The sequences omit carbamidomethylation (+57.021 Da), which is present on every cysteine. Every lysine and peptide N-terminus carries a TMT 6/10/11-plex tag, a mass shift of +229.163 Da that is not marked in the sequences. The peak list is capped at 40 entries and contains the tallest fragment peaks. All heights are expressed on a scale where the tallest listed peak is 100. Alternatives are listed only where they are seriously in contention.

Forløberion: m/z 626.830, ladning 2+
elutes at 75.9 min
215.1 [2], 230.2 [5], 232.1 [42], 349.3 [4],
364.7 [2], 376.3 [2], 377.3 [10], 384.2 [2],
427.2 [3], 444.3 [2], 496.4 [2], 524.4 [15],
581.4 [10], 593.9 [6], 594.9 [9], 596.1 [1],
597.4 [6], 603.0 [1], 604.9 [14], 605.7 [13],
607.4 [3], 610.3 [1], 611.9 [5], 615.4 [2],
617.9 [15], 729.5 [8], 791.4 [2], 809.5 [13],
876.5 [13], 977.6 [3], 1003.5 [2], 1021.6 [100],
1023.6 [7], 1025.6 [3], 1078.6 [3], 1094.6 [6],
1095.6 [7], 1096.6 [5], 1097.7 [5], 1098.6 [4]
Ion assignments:
- 232.1: y2+ +GR
- 444.3: y4+ +PD
- 729.5: y7+ +TPS
- 876.5: y8+ +F
- 377.3: b1+ +F
- 524.4: b2+ +F
- 809.5: b5+ +TPS
- 1021.6: b7+ +PD
- 1078.6: b8+ +G
- 215.1: y2-NH3+
- 427.2: y4-NH3+
- 610.3: y6-H2O+
- 607.4: b3-H2O+
- 791.4: b5-H2O+
- 1003.5: b7-H2O+
- 349.3: a1+
- 496.4: a2+
- 597.4: a3+
- 617.9: parent-H2O++
Matches: {"FFTPSPDGR": "99%"}
Mods: only the fixed ones | Molecular formula: C55[13C]4H86N13[15N]O16 | Calculated mass: 1251.6451 Da | Backbone bonds with an ion: 5 of 8 | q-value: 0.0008 | Residues the ladder does not order: T3-S5, P6-D7

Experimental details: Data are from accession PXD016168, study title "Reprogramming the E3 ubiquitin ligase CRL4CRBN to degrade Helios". In terms of species, the sample is from Homo sapiens. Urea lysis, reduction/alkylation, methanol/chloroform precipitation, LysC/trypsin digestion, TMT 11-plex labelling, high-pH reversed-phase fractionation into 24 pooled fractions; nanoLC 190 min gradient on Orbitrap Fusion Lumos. Recorded for this sample: run type: fraction series; strain: Jurkat; material: cells; health: T-cell acute lymphoblastic leukemia cell line; time: 4 hours; tmt channels: vehicle (DMSO) x3, ALV1 1 µM, ALV2 1 µM; fraction: 14. Protease: trypsin. Mass spectrometer: Orbitrap Fusion Lumos. Fragmentation method: CID. Low-resolution MS/MS; allow 0.5 m/z on fragment masses.